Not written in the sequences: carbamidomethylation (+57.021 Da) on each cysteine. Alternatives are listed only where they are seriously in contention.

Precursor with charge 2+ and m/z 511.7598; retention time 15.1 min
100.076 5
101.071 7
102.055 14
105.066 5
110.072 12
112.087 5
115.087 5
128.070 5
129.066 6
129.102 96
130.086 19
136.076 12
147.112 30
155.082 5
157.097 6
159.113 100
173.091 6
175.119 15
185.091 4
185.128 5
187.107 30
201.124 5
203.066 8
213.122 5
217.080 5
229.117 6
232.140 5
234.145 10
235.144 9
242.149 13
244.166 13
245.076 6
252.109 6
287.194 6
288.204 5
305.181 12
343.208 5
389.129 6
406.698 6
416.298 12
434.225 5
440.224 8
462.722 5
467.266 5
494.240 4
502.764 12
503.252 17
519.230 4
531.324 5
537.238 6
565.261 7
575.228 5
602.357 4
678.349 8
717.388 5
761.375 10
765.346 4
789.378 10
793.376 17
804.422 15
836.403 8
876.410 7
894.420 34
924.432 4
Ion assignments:
| m/z | ion |
|---|---|
| 129.102 | y1-H2O |
| 894.420 | y8 |
| 147.112 | y1 |
| 130.086 | y1-NH3 |
| 793.376 | y7 |
| 503.252 | parent-NH3++ |
| 102.055 | imm. E |
| 305.181 | y3 |
| 234.145 | y2 |
| 789.378 | b7 |
| 678.349 | y6 |
| 565.261 | y5 |
| 876.410 | b8 |
| 213.122 | b2-NH3 |
| 434.225 | y4 |
Leading candidate: KTDIMEASK
P(correct): 0.90
Modified residues: none | Formula: C42H75N11O16S | Calculated monoisotopic mass: 1021.5114 Da | Matched intensity: 39% | Bonds covered: 8 of 8 | Observed mass: 1021.505 Da | Order not shown by the fragments: none

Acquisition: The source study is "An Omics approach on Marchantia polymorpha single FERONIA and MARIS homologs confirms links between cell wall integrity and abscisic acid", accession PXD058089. Sample organism: Marchantia polymorpha. Conditions of this sample: run type: fraction series; material: thallus with rhizoids; pooled conditions: Tak-1, Tak-2, Mpfer-1, Mpmri-1; extract: strong cation exchange fractionation; fraction: SCX fraction 7. For digestion, trypsin was used. MS instrument: Q Exactive Plus | fragmentation: HCD.